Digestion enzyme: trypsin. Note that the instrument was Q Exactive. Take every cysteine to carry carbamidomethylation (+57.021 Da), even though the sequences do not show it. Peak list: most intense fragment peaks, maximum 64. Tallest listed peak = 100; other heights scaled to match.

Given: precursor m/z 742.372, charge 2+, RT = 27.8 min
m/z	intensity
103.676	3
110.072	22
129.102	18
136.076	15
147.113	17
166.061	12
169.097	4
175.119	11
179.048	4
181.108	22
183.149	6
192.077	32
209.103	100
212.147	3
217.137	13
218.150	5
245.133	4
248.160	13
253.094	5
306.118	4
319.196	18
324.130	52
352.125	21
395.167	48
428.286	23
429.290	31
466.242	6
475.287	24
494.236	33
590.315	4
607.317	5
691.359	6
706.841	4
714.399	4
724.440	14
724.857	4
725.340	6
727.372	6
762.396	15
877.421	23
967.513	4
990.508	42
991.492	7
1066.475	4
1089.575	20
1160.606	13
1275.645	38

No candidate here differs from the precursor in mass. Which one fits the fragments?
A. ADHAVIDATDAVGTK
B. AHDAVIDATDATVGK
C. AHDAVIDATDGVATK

C - AHDAVIDATDGVATK. The number of matched b and y ions is 15 for A, 16 for B and 18 for C.

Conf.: 99%
Annotated peaks: 110.072 (Imm-H), 129.102 (y1-H2O), 147.113 (y1), 181.108 (a2), 209.103 (b2), 248.160 (y2), 253.094 (int HD), 306.118 (b3-H2O), 319.196 (y3), 324.130 (b3), 395.167 (b4), 466.242 (a5), 475.287 (y5), 494.236 (b5), 590.315 (y6), 607.317 (b6), 691.359 (y7), 762.396 (y8), 877.421 (y9), 990.508 (y10), 1066.475 (b11), 1089.575 (y11), 1160.606 (y12), 1275.645 (y13)